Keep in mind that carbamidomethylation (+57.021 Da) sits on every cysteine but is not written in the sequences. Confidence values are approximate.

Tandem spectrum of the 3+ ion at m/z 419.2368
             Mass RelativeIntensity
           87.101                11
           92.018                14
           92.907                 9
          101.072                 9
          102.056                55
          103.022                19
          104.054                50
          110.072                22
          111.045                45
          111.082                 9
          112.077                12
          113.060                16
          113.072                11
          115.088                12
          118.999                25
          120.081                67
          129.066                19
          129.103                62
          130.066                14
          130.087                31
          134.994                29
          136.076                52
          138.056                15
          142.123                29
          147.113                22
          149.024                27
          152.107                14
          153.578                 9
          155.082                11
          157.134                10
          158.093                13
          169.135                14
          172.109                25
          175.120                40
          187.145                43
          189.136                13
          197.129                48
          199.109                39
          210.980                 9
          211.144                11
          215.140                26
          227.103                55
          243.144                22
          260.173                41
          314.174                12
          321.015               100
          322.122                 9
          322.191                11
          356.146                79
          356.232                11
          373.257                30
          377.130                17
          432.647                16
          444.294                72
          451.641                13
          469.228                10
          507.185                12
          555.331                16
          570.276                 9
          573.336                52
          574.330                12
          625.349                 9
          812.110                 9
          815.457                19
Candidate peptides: {"LTPEEIEALAR[+14.0157]": 0.85}
Elemental formula: C55H94N14O19
Calculated monoisotopic mass: 1254.6820 Da
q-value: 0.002
Protein match: Cytochrome c-552 Ks_3357 (petJ, Q30JB4)
Position in protein: 101-111
Protein's organism: Kuenenia stuttgartiensis
Measured neutral mass: 1254.689 Da
Stretches of unproven order: L1-T2, P3-E4
Labelled peaks:
356.15 → int(PEE)
444.29 → y4
102.06 → imm(E)
573.34 → y5
197.13 → b2-H2O
187.15 → a2
260.17 → y2
373.26 → y3
215.14 → b2
172.11 → y1-NH3
243.14 → y2-NH3
815.46 → y7
555.33 → y5-H2O
189.14 → y1
314.17 → int(IEA)
356.23 → y3-NH3
469.23 → int(PEEI)
570.28 → b5

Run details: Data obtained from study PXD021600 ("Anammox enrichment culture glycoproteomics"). The study covers Candidatus Kuenenia stuttgartensis and Candidatus Brocadia sapporoensis. Protease: trypsin. The instrument was Q Exactive, and the fragmentation method was HCD.